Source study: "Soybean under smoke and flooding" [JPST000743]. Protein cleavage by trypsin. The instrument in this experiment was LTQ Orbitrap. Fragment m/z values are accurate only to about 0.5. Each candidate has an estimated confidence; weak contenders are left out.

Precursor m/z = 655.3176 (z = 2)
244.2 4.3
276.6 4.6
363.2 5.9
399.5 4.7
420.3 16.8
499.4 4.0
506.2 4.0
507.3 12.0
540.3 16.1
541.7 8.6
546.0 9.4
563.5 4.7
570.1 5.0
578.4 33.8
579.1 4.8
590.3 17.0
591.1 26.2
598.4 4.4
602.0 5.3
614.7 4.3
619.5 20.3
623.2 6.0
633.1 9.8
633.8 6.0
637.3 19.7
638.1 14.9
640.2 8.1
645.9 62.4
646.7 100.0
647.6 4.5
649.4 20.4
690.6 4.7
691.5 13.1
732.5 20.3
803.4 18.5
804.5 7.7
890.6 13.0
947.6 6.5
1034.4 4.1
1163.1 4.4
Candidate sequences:
- DFNELLASGSEK | 50%
- DFNELIASGSEK | 50%
The sequence fits with Ile and with Leu.
Measured neutral mass: 1308.621 Da
Fragment annotation for the first candidate: y3 (363.2); y4 (420.3); b4 (506.2); y5 (507.3); y6 (578.4); b5 (619.5); p-H2O^2 (646.7); y7 (691.5); b6 (732.5); b7 (803.4); b8 (890.6); b9 (947.6)